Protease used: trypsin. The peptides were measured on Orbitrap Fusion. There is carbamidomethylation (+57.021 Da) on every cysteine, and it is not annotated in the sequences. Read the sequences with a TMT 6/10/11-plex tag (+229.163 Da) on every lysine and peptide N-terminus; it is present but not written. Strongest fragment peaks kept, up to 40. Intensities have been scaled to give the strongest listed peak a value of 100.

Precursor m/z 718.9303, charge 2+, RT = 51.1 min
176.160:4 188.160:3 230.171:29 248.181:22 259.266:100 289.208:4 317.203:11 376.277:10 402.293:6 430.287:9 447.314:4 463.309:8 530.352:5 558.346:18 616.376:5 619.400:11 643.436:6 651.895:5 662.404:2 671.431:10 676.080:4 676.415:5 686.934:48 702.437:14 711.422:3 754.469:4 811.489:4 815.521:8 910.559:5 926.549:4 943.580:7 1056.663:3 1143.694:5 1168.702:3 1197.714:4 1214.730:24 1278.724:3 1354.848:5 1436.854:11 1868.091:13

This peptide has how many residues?
The peptide is 9 residues long.

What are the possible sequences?
SIQLM(+15.99)GVSK
Probability correct: 99%
Other candidates: -

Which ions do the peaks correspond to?
whole tag = 230.171, a1+ = 289.208, b1+ = 317.203, y1+ = 376.277, a2+ = 402.293, b2+ = 430.287, y2+ = 463.309, a3+ = 530.352, b3+ = 558.346, y4+ = 619.400, a4+ = 643.436, b4+ = 671.431, p-CH4SO++ = 686.934, y5-CH4SO+ = 702.437, b5-CH4SO+ = 754.469, b6-CH4SO+ = 811.489, y6-CH4SO+ = 815.521, b7-CH4SO+ = 910.559, y7-CH4SO+ = 943.580, y8-CH4SO+ = 1056.663, p+ = 1436.854

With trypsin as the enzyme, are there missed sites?
Missed sites: 0.

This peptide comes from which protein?
Glucose uptake protein GlcU (glcU, P40420), residues 78 to 86.